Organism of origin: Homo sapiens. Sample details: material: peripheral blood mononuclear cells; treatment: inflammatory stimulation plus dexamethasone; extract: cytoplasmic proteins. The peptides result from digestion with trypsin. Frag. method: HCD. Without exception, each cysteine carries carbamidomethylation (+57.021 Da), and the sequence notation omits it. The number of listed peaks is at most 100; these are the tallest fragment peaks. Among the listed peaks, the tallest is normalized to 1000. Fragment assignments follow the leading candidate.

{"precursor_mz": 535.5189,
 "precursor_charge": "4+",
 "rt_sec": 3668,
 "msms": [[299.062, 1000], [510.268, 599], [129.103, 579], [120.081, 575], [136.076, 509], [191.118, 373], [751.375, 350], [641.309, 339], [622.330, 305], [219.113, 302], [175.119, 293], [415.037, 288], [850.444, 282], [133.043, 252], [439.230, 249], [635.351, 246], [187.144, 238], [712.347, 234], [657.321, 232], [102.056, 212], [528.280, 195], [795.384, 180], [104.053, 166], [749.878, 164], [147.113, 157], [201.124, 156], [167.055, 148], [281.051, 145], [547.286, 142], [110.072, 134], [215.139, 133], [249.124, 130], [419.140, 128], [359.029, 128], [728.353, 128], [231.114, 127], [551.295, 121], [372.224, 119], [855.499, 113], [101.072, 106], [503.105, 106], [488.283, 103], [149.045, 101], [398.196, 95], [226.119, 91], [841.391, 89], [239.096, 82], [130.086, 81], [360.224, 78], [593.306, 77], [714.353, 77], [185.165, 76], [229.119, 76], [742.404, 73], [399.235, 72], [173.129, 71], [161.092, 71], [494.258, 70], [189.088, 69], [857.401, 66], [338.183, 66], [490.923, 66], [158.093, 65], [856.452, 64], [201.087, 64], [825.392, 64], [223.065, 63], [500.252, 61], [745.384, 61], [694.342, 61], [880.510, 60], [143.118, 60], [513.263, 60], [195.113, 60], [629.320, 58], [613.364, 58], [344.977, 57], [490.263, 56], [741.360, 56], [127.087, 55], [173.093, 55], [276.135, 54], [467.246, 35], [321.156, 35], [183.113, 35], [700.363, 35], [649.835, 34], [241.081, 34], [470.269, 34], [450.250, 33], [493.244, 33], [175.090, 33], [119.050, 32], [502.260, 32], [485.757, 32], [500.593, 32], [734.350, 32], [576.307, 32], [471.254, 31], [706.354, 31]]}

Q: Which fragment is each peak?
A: 102.056 immonium E; 104.053 immonium M; 127.087 b2-NH3 2+; 136.076 immonium Y; 158.093 y1-NH3; 175.119 y1; 191.118 b3-H2O 2+; 321.156 y5 2+; 338.183 y2; 399.235 b3; 439.230 y3; 485.757 b8 2+; 493.244 y4-NH3; 500.252 b13 3+; 510.268 y4; 528.280 b4; 576.307 b10-H2O 2+; 641.309 y5; 649.835 b11 2+; 657.321 b5; 694.342 y6-H2O; 700.363 a6; 706.354 y12 2+; 712.347 y6; 714.353 b12 2+; 728.353 b6; 741.360 b13-NH3 2+; 749.878 b13 2+; 841.391 y7; 856.452 b7

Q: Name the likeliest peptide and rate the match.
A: RLEEEAKNKAEEAMATYR
Estimated probability: 99%

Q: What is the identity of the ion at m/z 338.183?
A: Peak m/z 338.183 -> y2: the last 2 residues (YR), charge 1+.

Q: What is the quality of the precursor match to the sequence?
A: Calc. m/z 535.5179, error +1.8 ppm.

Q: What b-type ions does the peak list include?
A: b3, b4, b5, b6, b7, b8, b11, b12 and b13.

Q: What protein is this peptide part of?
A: Rho GTPase-activating protein 45 (ARHGAP45, Q92619), residues 450 to 467.